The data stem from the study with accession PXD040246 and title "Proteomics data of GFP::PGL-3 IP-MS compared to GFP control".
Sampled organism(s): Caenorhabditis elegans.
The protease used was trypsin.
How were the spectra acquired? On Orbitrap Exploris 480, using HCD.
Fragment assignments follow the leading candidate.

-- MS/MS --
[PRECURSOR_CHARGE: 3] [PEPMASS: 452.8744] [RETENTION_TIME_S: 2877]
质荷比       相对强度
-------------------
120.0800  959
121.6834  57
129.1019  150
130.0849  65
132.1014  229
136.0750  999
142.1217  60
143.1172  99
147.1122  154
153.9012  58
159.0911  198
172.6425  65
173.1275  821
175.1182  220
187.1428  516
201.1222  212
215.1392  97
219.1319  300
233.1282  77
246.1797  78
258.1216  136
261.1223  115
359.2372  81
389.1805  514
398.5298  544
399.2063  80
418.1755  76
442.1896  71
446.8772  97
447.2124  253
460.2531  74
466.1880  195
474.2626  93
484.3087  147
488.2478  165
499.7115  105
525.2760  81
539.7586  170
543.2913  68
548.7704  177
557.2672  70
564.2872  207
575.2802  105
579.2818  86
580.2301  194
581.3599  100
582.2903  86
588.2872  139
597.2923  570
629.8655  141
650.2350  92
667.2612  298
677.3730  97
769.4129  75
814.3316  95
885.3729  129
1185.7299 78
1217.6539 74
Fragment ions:
175.1182: y1
466.1880: y3
580.2301: y4
667.2612: y5
814.3316: y6
885.3729: y7
215.1392: b2
543.2913: b5
650.2350: y5-NH3
525.2760: b5-H2O
187.1428: a2
446.8772: parent-H2O 3+
120.0800: imm. F
159.0911: imm. W
Peptide matches:
#1 TIAWAFSNMC[+57.0215]R: 90%
PTMs: carbamidomethylation on C10
Elemental formula: C59H89N17O16S2
Monoisotopic mass: 1355.6115 Da
Source protein: Importin subunit alpha-2 (ima-2, P91276)
Location: 238-248
Neutral mass: 1355.601 Da
Order taken from the database: T1-I2, A3-W4, M9-C10